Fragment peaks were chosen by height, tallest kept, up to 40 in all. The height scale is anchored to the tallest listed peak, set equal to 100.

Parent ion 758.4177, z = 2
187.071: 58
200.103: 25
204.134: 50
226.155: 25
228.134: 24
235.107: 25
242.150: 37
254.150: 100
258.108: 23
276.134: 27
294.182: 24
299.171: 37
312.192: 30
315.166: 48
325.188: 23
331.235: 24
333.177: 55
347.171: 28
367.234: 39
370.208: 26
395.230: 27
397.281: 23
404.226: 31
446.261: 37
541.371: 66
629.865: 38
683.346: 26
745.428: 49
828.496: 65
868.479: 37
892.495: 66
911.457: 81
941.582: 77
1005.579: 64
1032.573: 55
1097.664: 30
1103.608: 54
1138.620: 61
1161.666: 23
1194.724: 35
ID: GEAPGVLFGM(+15.99)PIAIK (99%)
Mods: oxidation on M10
Molecular formula: C70H114N16O19S
Monoisotopic mass: 1514.8167 Da
Error: +2.7 ppm
Matched intensity: 51%
Backbone bonds with an ion: 8 of 14
Protein: Glutamyl-tRNA(Gln) amidotransferase subunit A (gatA, Q8KFQ4)
Organism: Chlorobaculum tepidum
Observed mass: 1514.821 Da
Identified fragments:
m/z 331.235: y3
m/z 541.371: y5
m/z 745.428: y7
m/z 892.495: y8
m/z 1005.579: y9
m/z 1161.666: y11
m/z 629.865: y12++
m/z 187.071: b2
m/z 258.108: b3
m/z 828.496: y8-CH4SO
m/z 941.582: y9-CH4SO
m/z 1097.664: y11-CH4SO
m/z 1194.724: y12-CH4SO
m/z 911.457: b10-CH4SO
m/z 254.150: PGV internal
m/z 325.188: APGV internal
m/z 367.234: PGVL internal
Another precursor seems to contribute: LGIQAFQPTLIEGK (2+, m/z 757.93): y2 204.134, y3 333.177, y4 446.261, y9 1032.573, y10 1103.608

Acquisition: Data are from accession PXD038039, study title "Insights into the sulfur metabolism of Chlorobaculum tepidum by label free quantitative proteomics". Sample source (organism): Chlorobaculum tepidum TLS. Protein digestion was performed with trypsin. How were the ions fragmented? By HCD.